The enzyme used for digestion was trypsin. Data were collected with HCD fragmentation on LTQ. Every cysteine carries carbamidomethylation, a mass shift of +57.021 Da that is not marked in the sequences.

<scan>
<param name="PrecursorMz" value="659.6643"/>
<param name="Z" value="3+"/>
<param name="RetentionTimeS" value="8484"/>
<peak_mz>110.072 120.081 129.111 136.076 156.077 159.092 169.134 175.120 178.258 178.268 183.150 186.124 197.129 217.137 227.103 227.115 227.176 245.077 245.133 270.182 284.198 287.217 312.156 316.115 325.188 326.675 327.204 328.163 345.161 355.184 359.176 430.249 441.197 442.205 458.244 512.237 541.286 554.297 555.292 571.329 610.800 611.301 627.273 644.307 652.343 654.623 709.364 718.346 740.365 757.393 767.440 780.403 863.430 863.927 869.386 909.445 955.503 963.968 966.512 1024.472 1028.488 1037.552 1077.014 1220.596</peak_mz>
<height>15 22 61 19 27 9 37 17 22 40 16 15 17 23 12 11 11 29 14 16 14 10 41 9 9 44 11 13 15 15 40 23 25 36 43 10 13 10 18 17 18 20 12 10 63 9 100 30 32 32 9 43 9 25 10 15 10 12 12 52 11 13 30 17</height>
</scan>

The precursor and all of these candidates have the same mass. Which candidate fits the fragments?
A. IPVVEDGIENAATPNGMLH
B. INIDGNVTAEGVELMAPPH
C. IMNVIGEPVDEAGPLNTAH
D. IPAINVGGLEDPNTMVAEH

IMNVIGEPVDEAGPLNTAH, choice C.

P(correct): 99%
What each peak is:
156.077  y1
227.115  y2
328.163  y3
442.205  y4
555.292  y5
652.343  y6
326.675  y6(2+)
709.364  y7
355.184  y7(2+)
780.403  y8
909.445  y9
1024.472  y10
1220.596  y12
610.800  y12(2+)
245.133  b2
359.176  b3
458.244  b4
571.329  b5
757.393  b7
554.297  b5-17
740.365  b7-17
217.137  a2
430.249  a4
169.134  internal PV-28
197.129  internal PV
227.103  internal EP
245.077  internal DE
270.182  internal VIG
312.156  internal PVD
316.115  internal DEA
325.188  internal PLN
327.204  internal NVI
345.161  internal MNV
441.197  internal EPVD
512.237  internal PVDEA
110.072  immonium H
611.301  y12(2+) isotope